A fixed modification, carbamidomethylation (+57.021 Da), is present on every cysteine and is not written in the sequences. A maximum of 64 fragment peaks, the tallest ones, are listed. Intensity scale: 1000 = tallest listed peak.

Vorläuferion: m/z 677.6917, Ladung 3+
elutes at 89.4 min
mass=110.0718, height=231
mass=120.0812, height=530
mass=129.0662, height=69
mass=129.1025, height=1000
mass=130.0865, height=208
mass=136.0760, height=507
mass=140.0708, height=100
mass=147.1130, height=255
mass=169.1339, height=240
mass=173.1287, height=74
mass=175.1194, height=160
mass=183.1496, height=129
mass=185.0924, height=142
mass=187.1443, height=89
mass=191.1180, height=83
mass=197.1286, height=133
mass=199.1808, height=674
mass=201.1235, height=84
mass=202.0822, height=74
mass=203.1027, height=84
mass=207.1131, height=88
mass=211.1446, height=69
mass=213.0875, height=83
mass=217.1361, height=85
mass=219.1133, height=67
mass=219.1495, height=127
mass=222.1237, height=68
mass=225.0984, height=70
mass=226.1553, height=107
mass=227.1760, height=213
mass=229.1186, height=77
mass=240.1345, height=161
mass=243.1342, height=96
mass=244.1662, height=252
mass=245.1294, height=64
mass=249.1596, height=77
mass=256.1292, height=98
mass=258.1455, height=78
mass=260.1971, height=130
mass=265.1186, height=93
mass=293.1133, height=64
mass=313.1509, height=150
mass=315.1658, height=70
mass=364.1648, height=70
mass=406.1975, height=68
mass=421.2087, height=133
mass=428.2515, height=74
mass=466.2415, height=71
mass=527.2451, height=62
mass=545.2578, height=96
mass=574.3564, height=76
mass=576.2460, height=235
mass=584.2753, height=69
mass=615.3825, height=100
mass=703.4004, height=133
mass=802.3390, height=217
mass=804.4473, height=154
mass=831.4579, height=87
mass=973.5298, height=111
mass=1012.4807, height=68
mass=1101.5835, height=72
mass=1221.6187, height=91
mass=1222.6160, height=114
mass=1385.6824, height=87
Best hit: ILYEKYSGCLTESNLIK
Confidence in the match: 99%
Precursor mass error: +6.8 ppm; Explained intensity: 46%; Bonds covered: 9 of 16; Protein match: Protein-glutamine gamma-glutamyltransferase 2 (Tgm2, P21981); Residues: 545-561; Neutral mass: 2030.053 Da; Order not fixed by the main ion series: Y3-Y6, S7-L10
Interpreted peaks:
y1-H2O	129.1025
y1-NH3	130.0865
imm. Y	136.0760
y1	147.1130
y3++	187.1443
a2	199.1808
b2	227.1760
y4++	244.1662
y2	260.1971
internal SNL	315.1658
internal LYE	406.1975
internal YEK	421.2087
internal SNLI	428.2515
y5	574.3564
internal YEKY	584.2753
y6	703.4004
y7	804.4473
y11	1221.6187
y11 isotope	1222.6160

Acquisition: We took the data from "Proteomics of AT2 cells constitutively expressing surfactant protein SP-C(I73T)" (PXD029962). The origin of the sample is Mus musculus. Recorded for this sample: strain: C57BL/6J; material: isolated lung alveolar type 2 cells; genotype: wild type (WT/CreERT). Proteins were subjected to digestion with trypsin. The instrument in this experiment was Q Exactive HF; ions were fragmented by HCD.